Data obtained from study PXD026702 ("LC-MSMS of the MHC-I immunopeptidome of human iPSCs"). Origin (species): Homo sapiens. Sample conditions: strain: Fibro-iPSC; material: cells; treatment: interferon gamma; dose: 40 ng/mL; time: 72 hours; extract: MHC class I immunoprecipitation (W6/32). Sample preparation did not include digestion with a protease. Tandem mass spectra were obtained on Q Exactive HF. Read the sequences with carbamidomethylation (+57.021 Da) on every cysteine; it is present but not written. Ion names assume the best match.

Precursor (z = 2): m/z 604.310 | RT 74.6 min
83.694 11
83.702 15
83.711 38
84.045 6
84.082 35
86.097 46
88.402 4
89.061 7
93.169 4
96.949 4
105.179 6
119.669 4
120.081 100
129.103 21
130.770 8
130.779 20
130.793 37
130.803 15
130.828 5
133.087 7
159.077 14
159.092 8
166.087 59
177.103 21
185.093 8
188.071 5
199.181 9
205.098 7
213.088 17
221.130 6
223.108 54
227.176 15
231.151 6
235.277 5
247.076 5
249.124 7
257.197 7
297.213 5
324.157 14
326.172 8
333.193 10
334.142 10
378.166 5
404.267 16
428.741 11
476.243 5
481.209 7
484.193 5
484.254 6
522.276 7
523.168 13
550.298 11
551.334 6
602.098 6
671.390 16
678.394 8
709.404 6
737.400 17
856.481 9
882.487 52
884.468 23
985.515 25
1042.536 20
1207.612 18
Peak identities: 166.087 [y1] | 223.108 [y2] | 324.157 [y3] | 257.197 [b2] | 404.267 [b3] | 551.334 [b4] | 737.400 [b6] | 884.468 [b7] | 985.515 [b8] | 1042.536 [b9] | 205.098 [y2-H2O] | 484.254 [b8-H2O^2+] | 709.404 [a6] | 1207.612 [precursor] | 334.142 [internal-FGE] | 378.166 [internal-EFT] | 481.209 [internal-FFGE] | 84.045 [imm E-H2O] | 84.082 [imm K-NH3] | 120.081 [imm F]
Call: KKFFGEFTGF (0.99)
Molecular formula: C61H82N12O14 | Intensity explained: 45% | Cleavages seen: 7 of 9 | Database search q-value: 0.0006 | From protein: 116 kDa U5 small nuclear ribonucleoprotein component (EFTUD2, Q15029) | Location: 421-430 | Taxon: Homo sapiens